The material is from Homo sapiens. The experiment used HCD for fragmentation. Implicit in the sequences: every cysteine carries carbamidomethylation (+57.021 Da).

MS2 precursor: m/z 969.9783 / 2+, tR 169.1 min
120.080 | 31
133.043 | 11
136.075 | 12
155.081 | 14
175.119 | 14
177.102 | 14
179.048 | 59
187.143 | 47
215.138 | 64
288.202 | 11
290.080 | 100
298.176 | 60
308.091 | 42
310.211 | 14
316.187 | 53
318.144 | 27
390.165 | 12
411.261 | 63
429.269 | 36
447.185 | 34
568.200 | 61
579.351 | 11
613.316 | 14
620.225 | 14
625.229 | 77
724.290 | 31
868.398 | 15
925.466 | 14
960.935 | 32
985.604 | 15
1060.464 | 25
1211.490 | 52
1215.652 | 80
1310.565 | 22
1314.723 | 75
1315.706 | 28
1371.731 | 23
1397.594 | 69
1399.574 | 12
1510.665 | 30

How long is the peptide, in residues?
The peptide has 17 residues.

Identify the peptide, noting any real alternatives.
{"TLTLLSVTRN[Deamidated]DVGPYEC": "99%"}

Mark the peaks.
y2-H2O = 290.080, b11 = 1215.652, y5 = 625.229, b12 = 1314.723, y12 = 1397.594, b2 = 215.138, b4-H2O = 411.261, y4 = 568.200, b3-H2O = 298.176, y1 = 179.048, b3 = 316.187, y10 = 1211.490, a2 = 187.143, y2 = 308.091, b4 = 429.269, internal GPYE = 447.185, y6 = 724.290, y13 = 1510.665, internal GPY = 318.144, b13 = 1371.731, y11 = 1310.565, b9 = 985.604, internal GP = 155.081, internal PYE = 390.165, Y immonium = 136.075, C(cam) immonium = 133.043

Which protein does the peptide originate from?
Cell adhesion molecule CEACAM5 (CEACAM5, P06731), residues 377 to 393; it is shared, with other genes numbering 1.

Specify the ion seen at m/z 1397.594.
m/z 1397.594 represents y12, namely the last 12 residues (SVTRNDVGPYEC), charge 1+.

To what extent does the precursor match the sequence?
Calculation gives m/z 969.9775, hence an error of +0.8 ppm.